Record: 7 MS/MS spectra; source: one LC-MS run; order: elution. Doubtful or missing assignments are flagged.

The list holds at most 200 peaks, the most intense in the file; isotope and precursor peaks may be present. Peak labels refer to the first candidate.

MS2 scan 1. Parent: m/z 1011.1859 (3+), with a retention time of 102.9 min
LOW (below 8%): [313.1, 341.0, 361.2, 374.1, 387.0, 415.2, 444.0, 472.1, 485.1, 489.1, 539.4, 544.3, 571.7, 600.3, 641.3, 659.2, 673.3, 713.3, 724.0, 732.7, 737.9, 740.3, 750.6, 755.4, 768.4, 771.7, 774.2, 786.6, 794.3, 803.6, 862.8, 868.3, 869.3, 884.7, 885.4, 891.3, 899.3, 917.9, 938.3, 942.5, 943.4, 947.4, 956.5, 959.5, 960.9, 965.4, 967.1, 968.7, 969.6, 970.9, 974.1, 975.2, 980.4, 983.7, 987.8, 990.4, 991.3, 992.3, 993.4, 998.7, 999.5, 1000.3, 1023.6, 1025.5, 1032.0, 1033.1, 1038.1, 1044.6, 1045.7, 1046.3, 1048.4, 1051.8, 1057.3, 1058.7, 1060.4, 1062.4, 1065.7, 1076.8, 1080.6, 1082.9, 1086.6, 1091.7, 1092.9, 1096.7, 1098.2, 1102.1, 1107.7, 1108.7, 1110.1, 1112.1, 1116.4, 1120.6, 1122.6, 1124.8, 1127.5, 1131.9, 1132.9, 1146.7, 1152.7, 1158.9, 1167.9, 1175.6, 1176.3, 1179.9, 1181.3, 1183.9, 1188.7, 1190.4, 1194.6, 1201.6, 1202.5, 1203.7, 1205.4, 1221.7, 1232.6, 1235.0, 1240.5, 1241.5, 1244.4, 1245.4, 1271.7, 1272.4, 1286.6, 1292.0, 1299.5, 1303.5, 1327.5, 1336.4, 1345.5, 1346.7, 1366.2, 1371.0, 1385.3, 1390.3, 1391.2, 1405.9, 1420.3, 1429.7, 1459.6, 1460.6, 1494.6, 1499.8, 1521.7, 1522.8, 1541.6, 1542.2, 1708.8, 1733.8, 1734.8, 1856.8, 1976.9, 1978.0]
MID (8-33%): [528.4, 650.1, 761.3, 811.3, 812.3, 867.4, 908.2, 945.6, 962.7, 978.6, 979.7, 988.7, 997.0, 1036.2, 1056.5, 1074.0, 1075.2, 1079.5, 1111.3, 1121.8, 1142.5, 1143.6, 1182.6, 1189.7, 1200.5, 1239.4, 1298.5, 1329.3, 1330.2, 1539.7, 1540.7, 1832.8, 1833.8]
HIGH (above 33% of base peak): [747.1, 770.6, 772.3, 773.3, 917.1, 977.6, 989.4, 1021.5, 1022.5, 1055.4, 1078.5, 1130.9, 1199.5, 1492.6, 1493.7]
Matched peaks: y3 +GER (361.2), y4 +Q (489.1), y6 +GL (659.2), y7 +P[+15.9949] (772.3), y8 +L (885.4), y9 +G (942.5), y10 +P[+15.9949] (1055.4), y10²⁺ (528.4), y11 +S (1142.5), y12 +G (1199.5), y13 +V (1298.5), y13²⁺ (650.1), y16 +P[+15.9949]GA (1539.7), y16²⁺ (770.6), y19 +P[+15.9949]GF (1856.8), y20²⁺ +P (977.6), y23²⁺ +PIG (1111.3), b2 +[+229.1629]-GS (374.1), b4 +P[+15.9949]G (544.3), b7 +PP[+15.9949]G (811.3), b9 +PI (1021.5), b10 +G (1078.5), b11 +P (1175.6), b14 +P[+15.9949]GF (1492.6), b17 +P[+15.9949]GA (1733.8), b18 +V (1832.8), b18²⁺ (917.1), b19²⁺ +G (945.6), b20 +S (1976.9), b20²⁺ (989.4), b22²⁺ +P[+15.9949]G (1074.0), b23²⁺ +L (1130.9), y12-NH3 (1182.6), y16-H2O²⁺ (761.3), y21-H2O²⁺ (997.0), b18-H2O²⁺ (908.2), b17²⁺ or y8-H2O (867.4), y7 M+1 (773.3), y9 M+1 (943.4), b9 M+1 (1022.5), y10 M+1 (1056.5), b10 M+1 (1079.5), y12 M+1 (1200.5), y13 M+1 (1299.5), b14 M+1 (1493.7), y16 M+1 (1540.7), b17 M+1 (1734.8), b18 M+1 (1833.8), b20 M+1 (1978.0)
Candidate sequences:
  [+229.1629]-GSP[+15.9949]GPP[+15.9949]GPIGPP[+15.9949]GFP[+15.9949]GAVGSP[+15.9949]GLP[+15.9949]GLQGER - likely

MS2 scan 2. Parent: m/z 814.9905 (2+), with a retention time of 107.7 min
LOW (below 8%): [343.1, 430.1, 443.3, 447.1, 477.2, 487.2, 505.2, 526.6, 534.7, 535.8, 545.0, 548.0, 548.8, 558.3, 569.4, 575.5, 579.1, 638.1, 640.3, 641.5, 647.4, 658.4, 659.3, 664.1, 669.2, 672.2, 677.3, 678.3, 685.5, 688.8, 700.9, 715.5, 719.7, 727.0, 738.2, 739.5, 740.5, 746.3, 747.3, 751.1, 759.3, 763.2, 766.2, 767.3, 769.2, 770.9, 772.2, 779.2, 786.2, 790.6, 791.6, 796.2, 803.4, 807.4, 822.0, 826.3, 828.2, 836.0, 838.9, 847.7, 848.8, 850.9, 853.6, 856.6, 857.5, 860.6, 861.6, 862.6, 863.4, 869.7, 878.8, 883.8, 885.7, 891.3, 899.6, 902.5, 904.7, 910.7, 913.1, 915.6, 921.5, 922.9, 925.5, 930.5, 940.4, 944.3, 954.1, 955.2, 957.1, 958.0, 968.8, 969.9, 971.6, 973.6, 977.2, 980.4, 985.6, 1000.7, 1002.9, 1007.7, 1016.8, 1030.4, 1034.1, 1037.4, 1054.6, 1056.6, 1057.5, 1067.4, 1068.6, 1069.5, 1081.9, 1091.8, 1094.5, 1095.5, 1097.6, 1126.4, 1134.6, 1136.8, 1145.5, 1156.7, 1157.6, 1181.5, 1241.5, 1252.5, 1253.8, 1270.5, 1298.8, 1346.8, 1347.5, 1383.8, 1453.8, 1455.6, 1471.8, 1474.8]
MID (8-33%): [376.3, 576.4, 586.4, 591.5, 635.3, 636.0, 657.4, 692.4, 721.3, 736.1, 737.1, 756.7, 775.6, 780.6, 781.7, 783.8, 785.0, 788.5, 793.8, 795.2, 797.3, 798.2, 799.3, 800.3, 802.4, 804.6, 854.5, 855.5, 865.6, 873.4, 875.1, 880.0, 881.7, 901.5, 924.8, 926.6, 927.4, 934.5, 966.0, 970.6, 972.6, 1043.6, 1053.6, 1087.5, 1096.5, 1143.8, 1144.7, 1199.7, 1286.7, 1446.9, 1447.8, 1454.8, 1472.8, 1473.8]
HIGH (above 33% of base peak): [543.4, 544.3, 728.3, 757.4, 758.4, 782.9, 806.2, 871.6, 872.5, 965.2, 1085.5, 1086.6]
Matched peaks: y5 (543.4), y7 +VD (757.4), y8 +D (872.5), y10 +LA (1056.6), y11 +S (1143.8), b4 (685.5), b5 +A (756.7), b6 +D (871.6), b7 +V (970.6), b8 +D (1085.5), b9 +A (1156.7), b12 +ILA (1453.8), y8-NH3 (855.5), a4 (657.4), b6-NH3 or y8-H2O (854.5), y8-NH3 M+1 (856.6), y8 M+1 (873.4), b7 M+1 (971.6), y11 M+1 (1144.7)
Candidate sequences:
  [+229.1629]-VRSLADVDAILAR selected as M+1 - confident
Elemental formula: C68[13C]4H127N20[15N]O21; Monoisotopic mass: 1626.9620 Da; Protein's organism: Homo sapiens

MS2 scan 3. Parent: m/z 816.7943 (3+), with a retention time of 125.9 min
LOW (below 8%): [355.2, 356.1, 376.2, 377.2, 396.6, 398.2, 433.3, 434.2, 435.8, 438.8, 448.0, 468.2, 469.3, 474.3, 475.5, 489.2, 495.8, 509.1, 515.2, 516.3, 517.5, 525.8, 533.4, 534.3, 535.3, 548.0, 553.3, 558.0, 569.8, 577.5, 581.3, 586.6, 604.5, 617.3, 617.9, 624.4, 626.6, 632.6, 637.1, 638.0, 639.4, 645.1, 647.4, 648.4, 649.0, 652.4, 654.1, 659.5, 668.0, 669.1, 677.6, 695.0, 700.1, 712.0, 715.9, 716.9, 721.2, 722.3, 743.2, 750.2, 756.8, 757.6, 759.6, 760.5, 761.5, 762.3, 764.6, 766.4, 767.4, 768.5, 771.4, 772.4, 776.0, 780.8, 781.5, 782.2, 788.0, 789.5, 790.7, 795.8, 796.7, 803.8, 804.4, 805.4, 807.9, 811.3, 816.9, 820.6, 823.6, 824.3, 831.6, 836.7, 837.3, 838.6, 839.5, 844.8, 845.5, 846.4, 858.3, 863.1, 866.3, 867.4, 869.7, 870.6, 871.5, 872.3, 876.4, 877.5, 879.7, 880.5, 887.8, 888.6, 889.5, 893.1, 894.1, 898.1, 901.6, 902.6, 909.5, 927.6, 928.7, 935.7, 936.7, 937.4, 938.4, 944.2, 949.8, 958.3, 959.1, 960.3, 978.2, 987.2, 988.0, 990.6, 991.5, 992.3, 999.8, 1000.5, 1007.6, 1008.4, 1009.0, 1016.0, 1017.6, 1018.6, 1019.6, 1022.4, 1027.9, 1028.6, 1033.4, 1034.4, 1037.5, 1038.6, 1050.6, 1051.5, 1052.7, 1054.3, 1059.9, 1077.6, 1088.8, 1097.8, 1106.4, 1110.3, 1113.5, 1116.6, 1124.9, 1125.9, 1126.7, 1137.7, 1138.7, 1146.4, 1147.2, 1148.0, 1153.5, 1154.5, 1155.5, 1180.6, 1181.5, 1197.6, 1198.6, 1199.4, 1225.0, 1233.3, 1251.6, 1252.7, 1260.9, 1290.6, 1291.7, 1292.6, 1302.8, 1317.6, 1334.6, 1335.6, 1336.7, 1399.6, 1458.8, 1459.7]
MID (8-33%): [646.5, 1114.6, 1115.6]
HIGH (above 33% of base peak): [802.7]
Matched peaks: y2 +GK[+229.1629] (433.3), y3 +T (534.3), y8 (1114.6), y8²⁺ (558.0), y9²⁺ +H (626.6), y14³⁺ (654.1), b8 (1197.6), b9 +H (1334.6), b9²⁺ (668.0), b13²⁺ (901.6), b14²⁺ +I (958.3), y2 M+1 (434.2), y3 M+1 (535.3), y8 M+1 (1115.6), b8 M+1 (1198.6), b9 M+1 (1335.6)
Candidate sequences:
  [+229.1629]-TGTYR[+0.9840]QLFHPEQLITGK[+229.1629] - possible
  [+229.1629]-TGTYRQ[+0.9840]LFHPEQLITGK[+229.1629] - possible
The peaks do not settle the modification site.

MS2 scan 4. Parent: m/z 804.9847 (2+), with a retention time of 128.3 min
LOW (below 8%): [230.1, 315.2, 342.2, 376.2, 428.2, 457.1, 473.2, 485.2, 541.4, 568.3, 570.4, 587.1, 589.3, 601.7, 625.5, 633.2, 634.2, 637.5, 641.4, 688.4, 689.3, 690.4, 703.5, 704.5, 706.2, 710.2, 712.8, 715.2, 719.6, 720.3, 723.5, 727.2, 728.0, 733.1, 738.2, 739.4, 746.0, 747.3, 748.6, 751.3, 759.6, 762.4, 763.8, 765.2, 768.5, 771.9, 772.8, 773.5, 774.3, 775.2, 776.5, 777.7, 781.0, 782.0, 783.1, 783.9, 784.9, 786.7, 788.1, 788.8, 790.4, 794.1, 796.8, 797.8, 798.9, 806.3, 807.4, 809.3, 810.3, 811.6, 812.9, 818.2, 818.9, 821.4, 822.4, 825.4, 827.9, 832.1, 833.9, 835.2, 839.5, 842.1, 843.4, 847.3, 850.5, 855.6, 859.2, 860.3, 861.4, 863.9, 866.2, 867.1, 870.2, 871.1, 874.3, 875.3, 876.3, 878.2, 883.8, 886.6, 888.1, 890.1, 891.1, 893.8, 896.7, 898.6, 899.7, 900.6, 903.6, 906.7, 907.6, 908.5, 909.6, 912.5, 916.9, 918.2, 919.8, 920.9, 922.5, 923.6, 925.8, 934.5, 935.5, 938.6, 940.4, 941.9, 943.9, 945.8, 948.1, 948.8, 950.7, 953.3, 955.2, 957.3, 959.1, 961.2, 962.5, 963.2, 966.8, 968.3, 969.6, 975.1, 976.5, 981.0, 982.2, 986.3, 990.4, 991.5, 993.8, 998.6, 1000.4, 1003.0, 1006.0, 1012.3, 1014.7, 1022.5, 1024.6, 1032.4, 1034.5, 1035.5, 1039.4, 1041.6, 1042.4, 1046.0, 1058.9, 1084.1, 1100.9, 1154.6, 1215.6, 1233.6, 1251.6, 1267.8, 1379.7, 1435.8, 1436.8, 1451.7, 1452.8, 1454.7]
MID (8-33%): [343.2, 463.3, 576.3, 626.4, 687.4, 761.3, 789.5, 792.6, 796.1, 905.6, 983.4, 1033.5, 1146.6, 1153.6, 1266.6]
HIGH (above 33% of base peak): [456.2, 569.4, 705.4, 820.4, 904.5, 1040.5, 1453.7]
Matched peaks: y1 +K[+229.1629] (376.2), y2 +S (463.3), y3 +I (576.3), y4 +E (705.4), y5 +N[+0.9840] (820.4), y6 +Y (983.4), y7 +G (1040.5), y8 +L (1153.6), y9 +L (1266.6), b1 +[+229.1629]-L (343.2), b2 +L (456.2), b3 +L (569.4), b4 +G (626.4), b5 +Y (789.5), b6 +N[+0.9840] (904.5), b7 +E (1033.5), b8 +I (1146.6), b9 +S (1233.6), y4-H2O (687.4), y7-H2O (1022.5), b9-H2O (1215.6), a1 (315.2), a3 (541.4), precursor-H2O²⁺ (796.1), b2 M+1 (457.1), b3 M+1 (570.4), y4 M+1 (706.2), b5 M+1 (790.4), y5 M+1 (821.4), b6 M+1 (905.6), b7 M+1 (1034.5), y7 M+1 (1041.6), y8 M+1 (1154.6), y9 M+1 (1267.8)
Candidate sequences:
  [+229.1629]-LLLGYN[+0.9840]EISK[+229.1629] - confident
Elemental formula: C69[13C]8H127N13[15N]2O21; Monoisotopic mass: 1607.9540 Da; Protein's organism: Homo sapiens

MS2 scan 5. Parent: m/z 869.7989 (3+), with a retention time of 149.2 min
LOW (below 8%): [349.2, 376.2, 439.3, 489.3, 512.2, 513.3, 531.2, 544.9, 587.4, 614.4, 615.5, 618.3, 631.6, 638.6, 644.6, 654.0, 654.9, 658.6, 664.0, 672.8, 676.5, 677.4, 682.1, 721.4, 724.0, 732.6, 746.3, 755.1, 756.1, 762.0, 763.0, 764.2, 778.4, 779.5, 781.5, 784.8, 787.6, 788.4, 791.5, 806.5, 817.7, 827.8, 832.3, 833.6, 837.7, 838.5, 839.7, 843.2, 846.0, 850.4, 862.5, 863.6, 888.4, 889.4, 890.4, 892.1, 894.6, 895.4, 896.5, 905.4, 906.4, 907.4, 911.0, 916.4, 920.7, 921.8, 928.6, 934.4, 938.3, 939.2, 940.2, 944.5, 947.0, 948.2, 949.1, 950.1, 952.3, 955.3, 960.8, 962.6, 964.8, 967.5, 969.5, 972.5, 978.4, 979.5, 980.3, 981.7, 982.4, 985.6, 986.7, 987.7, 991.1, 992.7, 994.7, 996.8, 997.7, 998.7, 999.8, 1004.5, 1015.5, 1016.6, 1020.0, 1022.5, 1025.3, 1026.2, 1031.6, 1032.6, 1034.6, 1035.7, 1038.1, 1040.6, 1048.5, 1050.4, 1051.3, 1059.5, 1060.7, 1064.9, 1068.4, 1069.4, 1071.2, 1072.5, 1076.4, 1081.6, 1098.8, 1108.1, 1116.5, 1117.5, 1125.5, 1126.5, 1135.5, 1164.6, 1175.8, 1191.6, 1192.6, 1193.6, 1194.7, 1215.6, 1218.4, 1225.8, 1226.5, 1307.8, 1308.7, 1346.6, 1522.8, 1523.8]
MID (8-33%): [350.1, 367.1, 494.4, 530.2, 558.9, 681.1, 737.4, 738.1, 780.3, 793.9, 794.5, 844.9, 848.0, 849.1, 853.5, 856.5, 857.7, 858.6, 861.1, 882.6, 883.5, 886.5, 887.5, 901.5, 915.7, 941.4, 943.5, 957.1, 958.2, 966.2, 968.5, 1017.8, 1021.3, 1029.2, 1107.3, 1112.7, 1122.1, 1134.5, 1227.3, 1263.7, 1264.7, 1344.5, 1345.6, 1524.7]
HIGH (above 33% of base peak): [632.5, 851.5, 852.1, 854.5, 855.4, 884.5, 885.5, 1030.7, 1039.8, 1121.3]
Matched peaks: y3 +PNH (367.1), y4 +Y (530.2), y6 +TF (778.4), y7 +Q (906.4), y8 +D (1021.3), y9 +I (1134.5), y11 +PL (1344.5), b1 +[+229.1629]-K[+229.1629] (587.4), b5 (987.7), b5²⁺ (494.4), b7 +EF (1263.7), b7²⁺ (632.5), b8²⁺ +P (681.1), b10²⁺ +LI (793.9), b11²⁺ +D (851.5), b12²⁺ +Q (915.7), b13²⁺ +T (966.2), b14²⁺ +F (1039.8), b15²⁺ +Y (1121.3), y3-NH3 (350.1), b13-H2O²⁺ (957.1), b14-H2O²⁺ (1030.7), b6²⁺ or y9-H2O²⁺ (558.9), b9²⁺ or y12-H2O²⁺ (737.4), y4 M+1 (531.2), y7 M+1 (907.4), y8 M+1 (1022.5), y9 M+1 (1135.5), b7 M+1 (1264.7)
Candidate sequences:
  [+229.1629]-K[+229.1629]LGTEEFPLIDQTFYPNH - confident
Elemental formula: C116[13C]8H185N25[15N]2O34; Monoisotopic mass: 2606.3786 Da; Protein's organism: Homo sapiens; Cleavage: one end was not made by the enzyme

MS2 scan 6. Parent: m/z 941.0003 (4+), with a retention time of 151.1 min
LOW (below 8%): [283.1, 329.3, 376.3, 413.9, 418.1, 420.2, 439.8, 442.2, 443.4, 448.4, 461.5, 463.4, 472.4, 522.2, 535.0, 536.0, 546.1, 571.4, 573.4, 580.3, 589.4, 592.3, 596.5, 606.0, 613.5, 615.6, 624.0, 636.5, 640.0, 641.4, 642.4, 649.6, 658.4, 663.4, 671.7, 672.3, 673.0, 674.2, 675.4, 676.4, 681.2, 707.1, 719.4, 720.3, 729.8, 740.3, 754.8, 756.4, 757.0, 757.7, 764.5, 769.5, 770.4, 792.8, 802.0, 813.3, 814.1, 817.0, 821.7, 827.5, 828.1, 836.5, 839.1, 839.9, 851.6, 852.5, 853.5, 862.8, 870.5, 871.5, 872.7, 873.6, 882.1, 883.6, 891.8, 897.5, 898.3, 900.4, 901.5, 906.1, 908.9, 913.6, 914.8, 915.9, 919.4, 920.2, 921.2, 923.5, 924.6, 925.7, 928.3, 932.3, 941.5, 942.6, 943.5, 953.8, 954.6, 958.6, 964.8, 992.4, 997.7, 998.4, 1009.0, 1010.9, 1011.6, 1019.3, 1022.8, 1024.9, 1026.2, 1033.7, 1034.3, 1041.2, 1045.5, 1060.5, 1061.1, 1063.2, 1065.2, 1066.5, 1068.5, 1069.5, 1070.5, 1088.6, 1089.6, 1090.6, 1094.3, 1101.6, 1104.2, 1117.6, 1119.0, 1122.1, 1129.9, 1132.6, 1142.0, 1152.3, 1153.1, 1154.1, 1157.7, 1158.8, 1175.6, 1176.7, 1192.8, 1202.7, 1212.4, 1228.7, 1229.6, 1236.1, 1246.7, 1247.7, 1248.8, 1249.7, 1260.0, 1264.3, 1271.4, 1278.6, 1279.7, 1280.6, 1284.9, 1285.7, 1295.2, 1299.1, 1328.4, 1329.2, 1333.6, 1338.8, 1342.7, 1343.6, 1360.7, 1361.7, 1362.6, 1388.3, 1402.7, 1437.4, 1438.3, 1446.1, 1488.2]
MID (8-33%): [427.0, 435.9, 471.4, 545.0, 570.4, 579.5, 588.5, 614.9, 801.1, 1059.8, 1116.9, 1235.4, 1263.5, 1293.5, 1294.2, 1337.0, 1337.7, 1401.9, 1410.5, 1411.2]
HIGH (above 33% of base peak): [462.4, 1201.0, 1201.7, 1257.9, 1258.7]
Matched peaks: y17²⁺ (919.4), y20²⁺ +PAI (1059.8), y21²⁺ +N (1116.9), y23²⁺ +PA (1201.0), y23³⁺ (801.1), y24²⁺ +N (1257.9), y25²⁺ +A (1293.5), y26²⁺ +S (1337.0), y27²⁺ +F (1410.5), b2 +[+229.1629]-VI (442.2), b3 +Q (570.4), b4 +A (641.4), b5 +Q (769.5), b6 +T (870.5), b6²⁺ (435.9), b7²⁺ +A (471.4), b8 +F (1088.6), b8²⁺ (545.0), b9²⁺ +S (588.5), b11 +AN (1360.7), y27-H2O²⁺ (1401.9), b6-H2O (852.5), b7-H2O (923.5), b9-H2O (1157.7), b2 M+1 (443.4), b3 M+1 (571.4), b4 M+1 (642.4), b5 M+1 (770.4), b6 M+1 (871.5), b8 M+1 (1089.6), b9-H2O M+1 (1158.8), b11 M+1 (1361.7)
Candidate sequences:
  [+229.1629]-VIQAQTAFSANPANPAILSEASAPIPHDGN[+0.9840]LYPR - possible
  [+229.1629]-VIQAQTAFSANPANPAILSEASAPIPHDGNLYPR selected as M+1 - unlikely
  [+229.1629]-VIQAQTAFSANPAN[+0.9840]PAILSEASAPIPHDGNLYPR - unlikely
  [+229.1629]-VIQAQTAFSAN[+0.9840]PANPAILSEASAPIPHDGNLYPR - unlikely
Protein's organism: Homo sapiens

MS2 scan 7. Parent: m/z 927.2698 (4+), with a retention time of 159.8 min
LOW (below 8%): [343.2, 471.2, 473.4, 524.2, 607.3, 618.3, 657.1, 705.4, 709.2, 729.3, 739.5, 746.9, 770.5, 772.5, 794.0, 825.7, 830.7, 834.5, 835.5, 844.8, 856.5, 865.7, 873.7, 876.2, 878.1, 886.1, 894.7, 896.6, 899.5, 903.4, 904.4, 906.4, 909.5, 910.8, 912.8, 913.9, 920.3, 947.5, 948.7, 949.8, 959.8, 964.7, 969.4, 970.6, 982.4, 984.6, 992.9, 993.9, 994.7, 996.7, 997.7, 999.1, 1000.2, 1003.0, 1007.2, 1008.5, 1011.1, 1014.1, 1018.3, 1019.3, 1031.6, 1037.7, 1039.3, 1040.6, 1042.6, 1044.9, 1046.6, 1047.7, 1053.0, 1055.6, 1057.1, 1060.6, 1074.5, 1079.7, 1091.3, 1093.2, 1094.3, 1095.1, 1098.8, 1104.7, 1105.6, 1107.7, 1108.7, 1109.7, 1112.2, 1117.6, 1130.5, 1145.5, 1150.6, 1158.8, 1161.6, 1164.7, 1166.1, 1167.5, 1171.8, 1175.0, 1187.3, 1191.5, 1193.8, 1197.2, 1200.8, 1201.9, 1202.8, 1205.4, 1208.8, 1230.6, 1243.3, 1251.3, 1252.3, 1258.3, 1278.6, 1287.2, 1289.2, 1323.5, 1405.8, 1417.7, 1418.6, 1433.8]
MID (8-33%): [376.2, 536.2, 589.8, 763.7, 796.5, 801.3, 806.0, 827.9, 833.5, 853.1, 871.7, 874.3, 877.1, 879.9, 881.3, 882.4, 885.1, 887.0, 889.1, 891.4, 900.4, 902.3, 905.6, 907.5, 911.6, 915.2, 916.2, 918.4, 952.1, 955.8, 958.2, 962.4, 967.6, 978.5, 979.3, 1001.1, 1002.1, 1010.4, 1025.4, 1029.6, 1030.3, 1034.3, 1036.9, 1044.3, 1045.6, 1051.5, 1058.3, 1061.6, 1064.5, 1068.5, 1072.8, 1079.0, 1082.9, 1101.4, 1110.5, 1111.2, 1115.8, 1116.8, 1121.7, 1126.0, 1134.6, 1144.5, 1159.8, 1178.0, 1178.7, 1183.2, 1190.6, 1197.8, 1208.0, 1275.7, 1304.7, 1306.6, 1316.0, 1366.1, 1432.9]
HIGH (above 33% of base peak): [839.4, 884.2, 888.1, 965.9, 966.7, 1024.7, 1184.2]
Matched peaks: y1 +K[+229.1629] (376.2), y7 (1134.6), y9 +TA (1306.6), y10 +V (1405.8), y13²⁺ +IVS (853.1), y15²⁺ +PE (965.9), y18³⁺ +NIK[+229.1629] (839.4), b1 +[+229.1629]-L (343.2), b2 +Q (471.2), b3 +F (618.3), b4 +S (705.4), b6 +EQ (962.4), b7 +V (1061.6), b8 +E (1190.6), b9 +N (1304.7), b10 +I (1417.7), b11²⁺ +K[+229.1629] (888.1), y6-H2O (1045.6), b13²⁺ or y22³⁺ (1001.1), b8 M+1 (1191.5)
Candidate sequences:
  [+229.1629]-LQFSEQVENIK[+229.1629]PEIVSVTAAC[+57.0215]EELRK[+229.1629] selected as M+1 - probable
Elemental formula: C155[13C]12H277N38[15N]3O50S; Monoisotopic mass: 3704.0427 Da; Protein's organism: Homo sapiens

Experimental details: The material is from Homo sapiens. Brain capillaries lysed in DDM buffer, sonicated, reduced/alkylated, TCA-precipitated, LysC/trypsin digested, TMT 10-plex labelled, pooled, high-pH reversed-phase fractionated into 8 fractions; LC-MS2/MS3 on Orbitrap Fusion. The peptides come from proteins digested with trypsin. The measurements used Orbitrap Fusion as the mass spectrometer and CID for fragmentation. Fragment m/z values are accurate only to about 0.5.